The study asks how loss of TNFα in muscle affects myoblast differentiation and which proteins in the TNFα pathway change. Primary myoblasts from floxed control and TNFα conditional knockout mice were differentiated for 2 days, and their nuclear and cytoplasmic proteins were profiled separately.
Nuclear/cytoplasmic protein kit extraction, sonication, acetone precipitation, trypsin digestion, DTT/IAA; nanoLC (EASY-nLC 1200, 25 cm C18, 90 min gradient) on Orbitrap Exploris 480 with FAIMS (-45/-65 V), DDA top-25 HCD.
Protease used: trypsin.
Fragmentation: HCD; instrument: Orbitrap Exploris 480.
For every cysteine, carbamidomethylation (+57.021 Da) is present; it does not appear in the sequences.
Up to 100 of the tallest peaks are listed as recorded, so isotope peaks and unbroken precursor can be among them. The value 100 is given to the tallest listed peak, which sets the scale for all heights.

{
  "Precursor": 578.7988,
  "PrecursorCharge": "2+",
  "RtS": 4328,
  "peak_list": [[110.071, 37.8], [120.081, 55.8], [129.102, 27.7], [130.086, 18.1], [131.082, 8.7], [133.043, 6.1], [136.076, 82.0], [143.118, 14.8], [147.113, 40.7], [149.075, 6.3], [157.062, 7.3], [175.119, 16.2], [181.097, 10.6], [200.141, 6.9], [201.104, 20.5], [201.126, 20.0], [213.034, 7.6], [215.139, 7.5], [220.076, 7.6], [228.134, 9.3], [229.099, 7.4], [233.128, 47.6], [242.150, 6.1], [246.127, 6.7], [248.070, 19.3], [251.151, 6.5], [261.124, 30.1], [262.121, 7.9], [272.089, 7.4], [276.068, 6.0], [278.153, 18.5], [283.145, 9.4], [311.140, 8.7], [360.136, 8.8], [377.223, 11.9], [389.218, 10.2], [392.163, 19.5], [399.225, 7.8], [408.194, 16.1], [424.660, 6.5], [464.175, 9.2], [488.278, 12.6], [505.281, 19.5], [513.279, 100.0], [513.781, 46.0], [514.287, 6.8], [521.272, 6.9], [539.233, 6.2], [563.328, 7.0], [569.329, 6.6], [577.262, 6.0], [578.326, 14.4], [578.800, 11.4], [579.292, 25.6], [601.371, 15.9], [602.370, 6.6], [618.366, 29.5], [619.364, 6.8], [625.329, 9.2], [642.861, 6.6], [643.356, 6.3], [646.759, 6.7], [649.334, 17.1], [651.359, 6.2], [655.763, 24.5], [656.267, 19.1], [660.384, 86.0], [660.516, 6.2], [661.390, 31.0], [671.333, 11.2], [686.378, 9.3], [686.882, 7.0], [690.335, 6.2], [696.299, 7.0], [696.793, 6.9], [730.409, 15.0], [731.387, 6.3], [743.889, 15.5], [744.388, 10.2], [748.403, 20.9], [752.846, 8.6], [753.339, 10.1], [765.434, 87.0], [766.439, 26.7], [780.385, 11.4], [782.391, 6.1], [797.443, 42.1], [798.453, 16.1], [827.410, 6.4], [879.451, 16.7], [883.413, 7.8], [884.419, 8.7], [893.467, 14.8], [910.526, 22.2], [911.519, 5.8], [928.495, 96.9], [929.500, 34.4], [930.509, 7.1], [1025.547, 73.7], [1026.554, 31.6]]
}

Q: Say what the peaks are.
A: y1+ at 147.113, y2+ at 278.153, y3+ at 377.223, y4+ at 505.281, y5+ at 618.366, y6+ at 765.434, y7+ at 928.495, y8+ at 1025.547, y8++ at 513.279, b2+ at 229.099, b3+ at 392.163, b4+ at 539.233, b6+ at 780.385, b7+ at 879.451, y1-H2O+ at 129.102, y1-NH3+ at 130.086, y2-NH3+ at 261.124, y6-NH3+ at 748.403, a2+ at 201.104, prec++ at 578.800, int QV-CO at 200.141, int QV at 228.134, int IQ at 242.150, int YF-CO at 283.145, int YF at 311.140, int FIQ at 389.218, int PYF at 408.194, int PYFIQ at 649.334, imm F at 120.081, imm Y at 136.076, y8++ M+1 at 513.781, y8++ M+2 at 514.287, y5+ M+1 at 619.364, y6+ M+1 at 766.439, y7+ M+1 at 929.500, y7+ M+2 at 930.509, y8+ M+1 at 1026.554

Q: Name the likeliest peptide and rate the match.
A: MPYFIQVMK
Conf.: 99%

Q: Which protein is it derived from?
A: Clathrin heavy chain 1 (Cltc, Q68FD5), residues 1596 to 1604; the same sequence is also encoded elsewhere (other genes: 1).

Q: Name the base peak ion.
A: The ion at m/z 513.279 is y8++, corresponding to the last 8 residues (PYFIQVMK), charge 2+.

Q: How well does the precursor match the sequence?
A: +0.9 ppm, based on a calculated m/z of 578.7983.

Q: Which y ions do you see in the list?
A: y1, y2, y3, y4, y5, y6, y7 and y8.